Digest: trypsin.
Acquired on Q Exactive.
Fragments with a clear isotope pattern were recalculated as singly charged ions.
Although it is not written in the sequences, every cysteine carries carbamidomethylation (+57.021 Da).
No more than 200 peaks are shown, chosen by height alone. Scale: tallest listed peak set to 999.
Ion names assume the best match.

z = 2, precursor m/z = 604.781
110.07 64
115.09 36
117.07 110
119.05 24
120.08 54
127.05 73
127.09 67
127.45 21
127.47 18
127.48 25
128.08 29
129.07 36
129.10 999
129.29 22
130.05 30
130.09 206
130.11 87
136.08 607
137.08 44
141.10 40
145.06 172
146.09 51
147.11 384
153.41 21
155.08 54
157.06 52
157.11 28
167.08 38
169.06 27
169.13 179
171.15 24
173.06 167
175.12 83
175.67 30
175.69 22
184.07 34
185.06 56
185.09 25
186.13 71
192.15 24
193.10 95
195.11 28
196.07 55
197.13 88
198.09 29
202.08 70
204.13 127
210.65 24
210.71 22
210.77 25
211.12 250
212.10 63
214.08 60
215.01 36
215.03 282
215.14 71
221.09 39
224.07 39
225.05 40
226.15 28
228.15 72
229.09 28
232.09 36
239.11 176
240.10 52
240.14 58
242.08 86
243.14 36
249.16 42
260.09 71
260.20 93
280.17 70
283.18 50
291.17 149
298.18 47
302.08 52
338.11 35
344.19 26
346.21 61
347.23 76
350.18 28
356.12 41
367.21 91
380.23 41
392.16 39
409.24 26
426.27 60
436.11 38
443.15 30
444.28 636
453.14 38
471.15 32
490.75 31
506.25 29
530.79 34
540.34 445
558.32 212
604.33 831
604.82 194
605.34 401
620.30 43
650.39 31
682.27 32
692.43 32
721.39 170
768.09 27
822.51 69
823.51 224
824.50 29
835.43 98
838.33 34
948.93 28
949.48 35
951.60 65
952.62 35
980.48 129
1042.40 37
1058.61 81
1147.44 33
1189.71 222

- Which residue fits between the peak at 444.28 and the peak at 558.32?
  With a residue mass of 114.04, asparagine (N) matches the gap of 114.04.

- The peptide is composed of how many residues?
  11 amino acid residues.

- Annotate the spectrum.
  * 129.10 = y1-H2O
* 130.09 = y1-NH3
* 136.08 = imm. Y
* 137.08 = imm. Y iso1
* 145.06 = a2
* 147.11 = y1
* 173.06 = b2
* 232.09 = a3
* 242.08 = b3-H2O
* 260.09 = b3
* 260.20 = y2
* 280.17 = int. PSL-H2O
* 298.18 = int. PSL
* 347.23 = y3
* 356.12 = b4-H2O
* 392.16 = int. NNY
* 426.27 = y4-H2O
* 444.28 = y4
* 471.15 = b5-NH3
* 558.32 = y5
* 721.39 = y6
* 835.43 = y7
* 949.48 = y8

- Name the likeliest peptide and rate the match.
  DGSNNYNPSLK
Certainty: confident, 99%
Runners-up: -

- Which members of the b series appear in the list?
  b2 and b3.

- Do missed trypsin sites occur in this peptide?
  Zero.

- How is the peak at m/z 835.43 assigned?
  m/z 835.43 is assigned as y7, that is, the last 7 residues (NYNPSLK), charge 1+.

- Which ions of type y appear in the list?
  y1, y2, y3, y4, y5, y6, y7 and y8.